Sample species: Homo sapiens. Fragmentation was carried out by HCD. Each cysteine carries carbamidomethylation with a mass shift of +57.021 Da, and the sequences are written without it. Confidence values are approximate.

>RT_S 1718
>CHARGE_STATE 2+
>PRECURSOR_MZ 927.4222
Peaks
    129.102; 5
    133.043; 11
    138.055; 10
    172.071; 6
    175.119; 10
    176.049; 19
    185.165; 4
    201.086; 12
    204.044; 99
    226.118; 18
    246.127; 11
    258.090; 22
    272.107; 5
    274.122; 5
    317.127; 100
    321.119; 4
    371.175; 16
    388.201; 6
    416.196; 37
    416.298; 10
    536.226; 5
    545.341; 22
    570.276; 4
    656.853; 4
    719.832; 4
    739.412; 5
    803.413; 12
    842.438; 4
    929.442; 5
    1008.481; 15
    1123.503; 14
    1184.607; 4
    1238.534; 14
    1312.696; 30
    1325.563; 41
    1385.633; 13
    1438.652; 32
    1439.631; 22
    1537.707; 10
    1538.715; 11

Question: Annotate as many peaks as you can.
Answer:
* 175.119 = y1
* 416.298 = y3
* 545.341 = y4
* 1008.481 = y8
* 1123.503 = y9
* 1238.534 = y10
* 1325.563 = y11
* 1438.652 = y12
* 719.832 = y12²⁺
* 1537.707 = y13
* 204.044 = b1
* 317.127 = b2
* 416.196 = b3
* 176.049 = a1
* 388.201 = a3
* 133.043 = Imm-C(cam)
* 1538.715 = y13 M+1

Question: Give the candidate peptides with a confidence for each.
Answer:
- (carb)-CIVLSDDTCSDEKIR 0.99

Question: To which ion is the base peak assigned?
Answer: Identity of m/z 317.127: b2 - the first 2 residues (CI), charge 1+.

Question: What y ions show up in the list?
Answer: y1, y3, y4, y8, y9, y10, y11, y12 and y13.

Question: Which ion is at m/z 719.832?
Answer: m/z 719.832 is assigned as y12²⁺, that is, the last 12 residues (LSDDTCSDEKIR), charge 2+.